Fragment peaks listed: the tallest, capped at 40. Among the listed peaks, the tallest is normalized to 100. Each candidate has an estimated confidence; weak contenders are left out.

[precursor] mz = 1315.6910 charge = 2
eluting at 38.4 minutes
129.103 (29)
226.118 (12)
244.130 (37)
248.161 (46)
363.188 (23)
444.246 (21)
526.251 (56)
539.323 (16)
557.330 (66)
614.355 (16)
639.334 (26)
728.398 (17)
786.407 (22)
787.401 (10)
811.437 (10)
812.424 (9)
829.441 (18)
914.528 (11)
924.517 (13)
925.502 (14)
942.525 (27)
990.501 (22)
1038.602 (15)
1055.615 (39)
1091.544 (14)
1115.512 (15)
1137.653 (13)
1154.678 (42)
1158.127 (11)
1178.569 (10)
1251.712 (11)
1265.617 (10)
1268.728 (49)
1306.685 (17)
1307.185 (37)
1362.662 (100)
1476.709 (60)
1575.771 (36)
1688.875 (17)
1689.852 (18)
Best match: SIDKIGNTLIVNPSSTGFFIYDTK
Conf.: 99%
Modifications: none | Theoretical neutral mass: 2629.3639 Da | Precursor error: +1.3 ppm | Matched intensity: 95% | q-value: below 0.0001 | Organism: Methanococcus maripaludis | Measured neutral mass: 2629.367 Da | Residues whose order the peaks leave open: S1-D3, G17-F18, T23-K24
Peak identities: 129.10 y1-18 | 244.13 internal-DK | 248.16 y2 | 363.19 y3 | 444.25 b4 | 526.25 y4 | 539.32 b5-18 | 557.33 b5 | 614.36 b6 | 639.33 y5 | 728.40 b7 | 786.41 y6 | 811.44 b8-18 | 812.42 b8-17 | 829.44 b8 | 914.53 a9 | 924.52 b9-18 | 925.50 b9-17 | 942.53 b9 | 990.50 y8 | 1038.60 b10-17 | 1055.62 b10 | 1091.54 y9 | 1137.65 b11-17 | 1154.68 b11 | 1158.13 y21^2 | 1178.57 y10 | 1251.71 b12-17 | 1265.62 y11 | 1268.73 b12 | 1306.69 p-18^2 | 1307.19 p-17^2 | 1362.66 y12 | 1476.71 y13 | 1575.77 y14 | 1688.88 y15

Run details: Organisms in this study: Nitratidesulfovibrio vulgaris str. Hildenborough and Methanococcus maripaludis S2. Conditions of this sample: treatment: monoculture; material: whole cells; medium: CCMA medium, anaerobic, 37 °C; time: stationary phase. Enzyme: trypsin. Precursors were fragmented using HCD; instrument: Orbitrap Exploris 480.